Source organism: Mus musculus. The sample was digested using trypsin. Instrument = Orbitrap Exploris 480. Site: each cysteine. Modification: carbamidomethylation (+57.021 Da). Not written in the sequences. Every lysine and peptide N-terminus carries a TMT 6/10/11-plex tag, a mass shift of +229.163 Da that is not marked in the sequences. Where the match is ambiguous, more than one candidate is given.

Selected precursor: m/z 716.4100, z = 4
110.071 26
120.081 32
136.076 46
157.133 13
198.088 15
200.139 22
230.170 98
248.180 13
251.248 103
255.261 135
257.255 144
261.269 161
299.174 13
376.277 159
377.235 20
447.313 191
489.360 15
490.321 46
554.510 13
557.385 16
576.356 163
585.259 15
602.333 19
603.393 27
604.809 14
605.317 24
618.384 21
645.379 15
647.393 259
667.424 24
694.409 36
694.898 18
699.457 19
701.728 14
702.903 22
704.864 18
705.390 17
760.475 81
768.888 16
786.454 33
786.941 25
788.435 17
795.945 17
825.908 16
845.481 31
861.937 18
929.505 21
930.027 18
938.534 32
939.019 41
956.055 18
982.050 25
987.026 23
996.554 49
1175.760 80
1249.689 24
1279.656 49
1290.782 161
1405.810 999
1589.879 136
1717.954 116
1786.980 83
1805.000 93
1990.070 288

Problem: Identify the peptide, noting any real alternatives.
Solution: FIQSLKDDPSQSANLLAEAK - 0.99

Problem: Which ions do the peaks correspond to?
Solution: 120.08 is imm F | 230.17 is whole tag | 299.17 is internal ANL | 376.28 is y1 | 377.24 is b1 | 447.31 is y2 | 490.32 is b2 | 576.36 is y3 | 585.26 is internal PSQSAN | 618.38 is b3 | 647.39 is y4 | 694.41 is b8-H2O(2+) | 694.90 is b8-NH3(2+) | 760.48 is y5 | 786.45 is b10-H2O(2+) | 786.94 is b10-NH3(2+) | 929.51 is b13-H2O(2+) | 987.03 is b14-NH3(2+) | 1175.76 is b6 | 1290.78 is b7 | 1405.81 is b8 | 1589.88 is b10 | 1717.95 is b11 | 1786.98 is b12-H2O | 1805.00 is b12 | 1990.07 is b14

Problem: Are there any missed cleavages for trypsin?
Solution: 1, C-terminal to K6.